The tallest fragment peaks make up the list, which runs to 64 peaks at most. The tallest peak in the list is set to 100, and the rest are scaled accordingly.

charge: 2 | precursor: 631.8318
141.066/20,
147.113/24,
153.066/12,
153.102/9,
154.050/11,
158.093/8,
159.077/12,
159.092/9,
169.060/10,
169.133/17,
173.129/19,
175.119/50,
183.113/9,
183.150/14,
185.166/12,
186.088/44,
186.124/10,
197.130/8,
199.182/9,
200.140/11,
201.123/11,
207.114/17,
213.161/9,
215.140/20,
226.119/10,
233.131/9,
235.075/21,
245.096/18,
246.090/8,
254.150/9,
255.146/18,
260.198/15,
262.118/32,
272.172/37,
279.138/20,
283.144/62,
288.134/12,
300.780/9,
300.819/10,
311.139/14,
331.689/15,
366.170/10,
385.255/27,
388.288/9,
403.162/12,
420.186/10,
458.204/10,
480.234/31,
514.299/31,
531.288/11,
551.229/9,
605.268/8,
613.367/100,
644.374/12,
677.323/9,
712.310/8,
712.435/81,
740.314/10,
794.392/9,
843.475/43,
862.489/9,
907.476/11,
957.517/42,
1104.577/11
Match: ASFNMVVEIPR, probability 0.99
PTMs: none | Chemical formula: C56H91N15O16S | Precursor mass error: +0.1 ppm | Explained intensity: 47% | Cleavages seen: 9 of 10 | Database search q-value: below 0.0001 | Protein: inorganic diphosphatase (Ppa2, D4A830) | Protein positions: 85-95 | Taxon: Rattus norvegicus | Neutral mass: 1261.649 Da
Fragment ions: y(5) 613.37, y(6) 712.44, y(1) 175.12, y(7) 843.48, y(8) 957.52, y(2) 272.17, int FN 262.12, y(4) 514.30, y(3) 385.26, b(2)-18 141.07, y(2)-17 255.15, b(2) 159.08, b(3)-18 288.13, b(4)-17 403.16, y(9) 1104.58, b(4) 420.19, b(5) 551.23, int NM 246.09, y(1)-17 158.09

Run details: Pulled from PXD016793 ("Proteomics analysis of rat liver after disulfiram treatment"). Organism(s): Rattus norvegicus. The proteins had been digested by trypsin. Recorded with HCD fragmentation (instrument: Q Exactive).